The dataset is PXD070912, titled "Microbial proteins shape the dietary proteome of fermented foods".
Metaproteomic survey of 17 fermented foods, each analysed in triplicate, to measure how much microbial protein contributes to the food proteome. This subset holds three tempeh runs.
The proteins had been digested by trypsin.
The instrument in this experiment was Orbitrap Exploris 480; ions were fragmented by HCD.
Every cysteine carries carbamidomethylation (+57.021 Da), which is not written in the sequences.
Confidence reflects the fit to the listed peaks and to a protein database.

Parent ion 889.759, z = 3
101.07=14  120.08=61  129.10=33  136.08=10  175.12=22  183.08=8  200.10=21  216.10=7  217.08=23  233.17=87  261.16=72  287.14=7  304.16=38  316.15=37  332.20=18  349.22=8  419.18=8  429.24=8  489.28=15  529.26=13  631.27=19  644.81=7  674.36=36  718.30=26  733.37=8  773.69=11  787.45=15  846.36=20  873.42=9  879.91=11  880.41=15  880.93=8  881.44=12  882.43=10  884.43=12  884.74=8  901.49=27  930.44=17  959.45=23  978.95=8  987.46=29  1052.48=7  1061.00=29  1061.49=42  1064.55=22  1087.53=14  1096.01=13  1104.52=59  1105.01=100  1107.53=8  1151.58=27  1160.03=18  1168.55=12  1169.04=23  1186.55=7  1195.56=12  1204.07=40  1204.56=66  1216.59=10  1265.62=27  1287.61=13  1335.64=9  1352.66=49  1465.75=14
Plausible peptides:
* FLAQSFNTNEDIAEKLQSPDDER - 0.99
Chemical formula: C114H175N31O43
Theoretical neutral mass: 2666.2460 Da
Backbone bonds with an ion: 17 of 22
Observed mass: 2666.255 Da
Specificity: one end was not made by the enzyme
Residues the ladder does not order: F1-L2, N9-I12, P19-D20
What each peak is:
1105.01  y19(2+)+i
233.17  a2
261.16  b2
1204.56  y21(2+)+i
120.08  Imm-F
1104.52  y19(2+)
1061.49  y18(2+)+i
1204.07  y21(2+)
304.16  y2
1061.00  y18(2+)
987.46  y17(2+)
718.30  y6
1169.04  y20(2+)+i
959.45  y8
175.12  y1
200.10  int(AQ)
846.36  y7
631.27  y5
1160.03  y20-NH3(2+)
332.20  b3
930.44  y16(2+)
880.41  y15(2+)+i
1087.53  y9
101.07  Imm-Q
1287.61  y11
1096.01  y19-NH3(2+)
1168.55  y20(2+)
1195.56  y21-NH3(2+)
879.91  y15(2+)
1216.59  y10
419.18  y3
978.95  y17-NH3(2+)
216.10  int(QS)
287.14  y2-NH3
1052.48  y18-NH3(2+)